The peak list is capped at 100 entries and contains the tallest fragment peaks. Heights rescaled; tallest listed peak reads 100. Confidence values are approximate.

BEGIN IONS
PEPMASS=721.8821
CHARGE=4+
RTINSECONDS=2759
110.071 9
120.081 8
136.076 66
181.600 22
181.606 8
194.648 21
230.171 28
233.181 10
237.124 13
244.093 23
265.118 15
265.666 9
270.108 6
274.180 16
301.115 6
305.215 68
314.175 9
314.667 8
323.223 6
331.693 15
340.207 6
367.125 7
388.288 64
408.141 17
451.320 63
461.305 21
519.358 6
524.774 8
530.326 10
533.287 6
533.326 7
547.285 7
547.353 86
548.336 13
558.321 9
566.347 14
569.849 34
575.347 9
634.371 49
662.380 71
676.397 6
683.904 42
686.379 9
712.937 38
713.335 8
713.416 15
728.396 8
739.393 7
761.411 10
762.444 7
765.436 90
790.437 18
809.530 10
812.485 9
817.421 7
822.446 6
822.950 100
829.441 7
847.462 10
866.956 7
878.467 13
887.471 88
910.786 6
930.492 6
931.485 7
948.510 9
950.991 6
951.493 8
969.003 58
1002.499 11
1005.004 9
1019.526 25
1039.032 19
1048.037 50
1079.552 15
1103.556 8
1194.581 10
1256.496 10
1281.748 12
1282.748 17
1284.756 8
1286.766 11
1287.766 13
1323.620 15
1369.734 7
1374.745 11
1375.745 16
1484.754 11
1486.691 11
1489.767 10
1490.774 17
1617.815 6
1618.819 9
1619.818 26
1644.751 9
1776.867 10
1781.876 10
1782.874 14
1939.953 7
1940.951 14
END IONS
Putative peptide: NK[+304.2071]DQGTYEDYVEGLRVFDK[+304.2071] (high, 99%)
Modified residues: a TMTpro tag on K2 and a TMTpro tag on K19 | Molecular formula: C116[13C]14H200N28[15N]4O41 | Calculated monoisotopic mass: 2883.4900 Da | Precursor error: +3.2 ppm | Explained intensity: 62% | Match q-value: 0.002 | Order taken from the database: N1-K2, G13-R15
Peak identities: 822.950: y11 2+, 765.436: y10 2+, 887.471: y12 2+, 547.353: b2, 662.380: b3, 305.215: whole tag, 136.076: imm(Y), 451.320: y1, 969.003: y13 2+, 1048.037: y15 2+, 634.371: y8 2+, 683.904: y9 2+, 569.849: y7 2+, 1019.526: y14 2+, 244.093: int. DQ, 1039.032: y15-H2O 2+, 790.437: b4, 408.141: int. YED, 274.180: b2 2+, 265.118: int. TY, 713.416: y3, 331.693: b3 2+, 566.347: y2, 237.124: int. TY-CO, 548.336: y2-H2O, 878.467: y12-H2O 2+, 847.462: b5, 530.326: b2-NH3, 265.666: b2-NH3 2+, 812.485: y4, 948.510: b6, 1103.556: y16-NH3 2+, 120.081: imm(F), 547.285: b7-H2O 2+, 762.444: a4, 931.485: b6-NH3, 519.358: a2, 301.115: int. DQG, 930.492: b6-H2O, 676.397: int. K[+304.2071]DQ

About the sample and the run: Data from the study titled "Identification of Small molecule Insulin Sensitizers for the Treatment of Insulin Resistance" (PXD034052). This one is from Mus musculus. Experimental condition: multiplex: pooled TMTpro-16plex channels of mixed experimental conditions. Peptides were generated by digestion with trypsin. The spectra come from Orbitrap Eclipse, and fragmentation was by HCD.